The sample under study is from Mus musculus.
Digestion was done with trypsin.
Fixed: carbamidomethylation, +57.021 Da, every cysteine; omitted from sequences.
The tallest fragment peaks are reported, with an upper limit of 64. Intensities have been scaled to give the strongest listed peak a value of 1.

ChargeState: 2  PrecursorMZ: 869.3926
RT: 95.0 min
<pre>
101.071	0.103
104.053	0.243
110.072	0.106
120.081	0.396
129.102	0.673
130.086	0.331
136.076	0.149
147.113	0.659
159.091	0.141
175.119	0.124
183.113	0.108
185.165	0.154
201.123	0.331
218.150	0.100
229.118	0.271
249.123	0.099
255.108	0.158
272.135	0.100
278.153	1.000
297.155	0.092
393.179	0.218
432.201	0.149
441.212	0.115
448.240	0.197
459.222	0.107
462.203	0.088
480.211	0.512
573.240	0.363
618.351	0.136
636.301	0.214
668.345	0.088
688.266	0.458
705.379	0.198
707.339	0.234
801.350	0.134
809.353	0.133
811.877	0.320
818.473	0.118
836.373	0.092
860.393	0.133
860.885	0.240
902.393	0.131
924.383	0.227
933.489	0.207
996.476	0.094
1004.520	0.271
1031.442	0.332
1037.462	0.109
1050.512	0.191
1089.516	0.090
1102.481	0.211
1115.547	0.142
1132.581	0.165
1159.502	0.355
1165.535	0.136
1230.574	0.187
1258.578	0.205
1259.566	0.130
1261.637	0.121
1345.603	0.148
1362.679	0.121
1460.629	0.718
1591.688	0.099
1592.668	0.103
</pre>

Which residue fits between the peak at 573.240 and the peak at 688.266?
Gap of 115.026 observed, consistent with residue mass 115.027 for aspartate (D).

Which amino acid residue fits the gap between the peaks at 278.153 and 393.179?
The spacing of 115.026 matches aspartate (D), whose residue mass is 115.027.

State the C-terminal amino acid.
Lysine, K.

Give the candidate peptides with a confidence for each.
* DRWDDLTEAGVSDMK, 99%

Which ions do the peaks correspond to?
m/z 104.053: M immonium
m/z 129.102: y1-H2O
m/z 130.086: y1-NH3
m/z 147.113: y1
m/z 159.091: W immonium
m/z 201.123: int. DL-CO
m/z 229.118: int. DL
m/z 255.108: b2-NH3
m/z 272.135: b2
m/z 278.153: y2
m/z 393.179: y3
m/z 462.203: y4-H2O
m/z 480.211: y4
m/z 573.240: b4
m/z 636.301: y6
m/z 688.266: b5
m/z 707.339: y7
m/z 801.350: b6
m/z 811.877: y14++
m/z 836.373: y8
m/z 860.393: precursor-H2O++
m/z 860.885: precursor-NH3++
m/z 902.393: b7
m/z 1031.442: b8
m/z 1050.512: y10
m/z 1102.481: b9
m/z 1159.502: b10
m/z 1165.535: y11
m/z 1230.574: a11
m/z 1258.578: b11
m/z 1345.603: b12
m/z 1460.629: b13

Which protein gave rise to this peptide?
Podocalyxin (Podxl, Q9R0M4), residues 375 to 389.